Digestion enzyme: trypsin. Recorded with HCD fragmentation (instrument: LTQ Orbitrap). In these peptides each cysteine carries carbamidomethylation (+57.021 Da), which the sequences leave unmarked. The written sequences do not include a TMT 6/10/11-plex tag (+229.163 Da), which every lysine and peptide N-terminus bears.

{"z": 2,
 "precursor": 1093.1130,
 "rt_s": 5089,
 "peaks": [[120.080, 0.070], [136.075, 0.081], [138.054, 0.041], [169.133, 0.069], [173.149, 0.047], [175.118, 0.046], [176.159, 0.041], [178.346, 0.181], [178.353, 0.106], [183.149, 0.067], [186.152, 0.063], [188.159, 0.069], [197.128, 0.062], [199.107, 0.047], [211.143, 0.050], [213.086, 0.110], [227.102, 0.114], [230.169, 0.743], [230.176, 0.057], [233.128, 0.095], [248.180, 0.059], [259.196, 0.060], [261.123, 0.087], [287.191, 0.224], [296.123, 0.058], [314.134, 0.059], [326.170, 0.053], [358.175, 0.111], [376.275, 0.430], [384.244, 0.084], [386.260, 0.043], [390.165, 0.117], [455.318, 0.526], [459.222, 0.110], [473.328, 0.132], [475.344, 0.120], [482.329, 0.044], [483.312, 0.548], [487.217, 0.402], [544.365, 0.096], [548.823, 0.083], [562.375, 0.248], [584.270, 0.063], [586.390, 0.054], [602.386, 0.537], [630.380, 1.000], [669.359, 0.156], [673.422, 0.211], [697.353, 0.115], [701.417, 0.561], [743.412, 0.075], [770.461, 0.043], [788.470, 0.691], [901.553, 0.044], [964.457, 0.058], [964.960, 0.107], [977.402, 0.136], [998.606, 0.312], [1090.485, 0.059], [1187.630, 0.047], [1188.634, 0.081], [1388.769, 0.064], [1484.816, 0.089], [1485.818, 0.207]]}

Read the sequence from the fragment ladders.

Precursor (2+) at m/z 1093.1130: neutral mass 2184.211 Da.

Beginning at water plus a proton (19.018), read the y ions from the C-terminus:
y1 376.275: +357.257 = K(+229.16)
y2 475.344: +99.069 = V
y3 562.375: +87.031 = S
y5 788.470: +226.095 = possibly E + P
y6 901.553: +113.083 = L/I
y7 998.606: +97.053 = P
y 1484.816: +486.210 = unidentified residues
Beyond the last y ion, up to the whole peptide (MH+): 700.40 = unidentified residues

We read the b series from the N-terminus, starting from a proton (1.007):
b1 287.191: +286.184 = G with the terminal +229.16
b2 384.244: +97.053 = P
b3 483.312: +99.068 = V
b4 630.380: +147.068 = F
b5 701.417: +71.037 = A
b 1187.630: +486.213 = unidentified residues

Result: GPVFA(486.213 Da)PL(226.095 Da)SVK, incomplete where a mass is shown. Each L may be isoleucine.

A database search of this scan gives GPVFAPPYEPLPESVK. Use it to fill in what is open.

486.213: PPYE, 486.211 by calculation
226.095: PE, 226.095 by calculation
Peptide mass: 2184.224 Da (calculated).

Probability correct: 0.99
Fragment assignments: 376.275 y1+, 475.344 y2+, 562.375 y3+, 788.470 y5+, 901.553 y6+, 998.606 y7+, 1484.816 y11+, 287.191 b1+, 384.244 b2+, 483.312 b3+, 630.380 b4+, 701.417 b5+, 1187.630 b9+, 544.365 y3-H2O+, 770.461 y5-H2O+, 259.196 a1+, 455.318 a3+, 602.386 a4+, 673.422 a5+, 169.133 int PV-CO, 183.149 int PL-CO, 197.128 int PV, 199.107 int EP-CO, 211.143 int PL, 227.102 int EP, 233.128 int PY-CO, 261.123 int PY, 296.123 int PES-H2O, 314.134 int PES, 358.175 int PPY, 390.165 int PYE, 487.217 int PPYE, 584.270 int PPYEP, 697.353 int PPYEPL, 120.080 Imm-F, 136.075 Imm-Y, 230.169 intact tag